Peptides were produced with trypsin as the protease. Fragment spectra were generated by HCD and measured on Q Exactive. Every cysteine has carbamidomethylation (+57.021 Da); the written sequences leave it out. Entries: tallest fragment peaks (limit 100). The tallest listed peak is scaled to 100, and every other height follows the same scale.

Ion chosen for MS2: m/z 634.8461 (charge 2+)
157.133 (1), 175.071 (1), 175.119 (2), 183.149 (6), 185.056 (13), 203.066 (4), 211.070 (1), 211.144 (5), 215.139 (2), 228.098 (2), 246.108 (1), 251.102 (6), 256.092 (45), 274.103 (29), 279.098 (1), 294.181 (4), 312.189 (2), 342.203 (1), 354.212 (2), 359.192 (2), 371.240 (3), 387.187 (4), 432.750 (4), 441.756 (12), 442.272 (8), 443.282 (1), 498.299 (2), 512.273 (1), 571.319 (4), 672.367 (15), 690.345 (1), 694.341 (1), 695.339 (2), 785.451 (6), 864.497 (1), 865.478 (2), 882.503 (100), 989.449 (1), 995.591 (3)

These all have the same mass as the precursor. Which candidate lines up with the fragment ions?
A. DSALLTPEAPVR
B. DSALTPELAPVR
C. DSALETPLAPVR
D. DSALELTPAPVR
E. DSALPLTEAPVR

(E)
Matching b and y ions: 11 for A, 10 for B, 10 for C, 10 for D and 13 for E.

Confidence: 0.99
What each peak is: a2 175.071; y1 175.119; int LP-CO 183.149; b2-H2O 185.056; b2 203.066; int LP 211.144; int LT 215.139; a3 246.108; b3-H2O 256.092; b3 274.103; int PLT-H2O 294.181; int PLT 312.189; y3-NH3 354.212; a4 359.192; y3 371.240; b4 387.187; y8-H2O++ 432.750; y8++ 441.756; y4 442.272; y9++ 498.299; int PLTEA 512.273; y5 571.319; y6 672.367; y7 785.451; y8-H2O 864.497; y8-NH3 865.478; y8 882.503; y9 995.591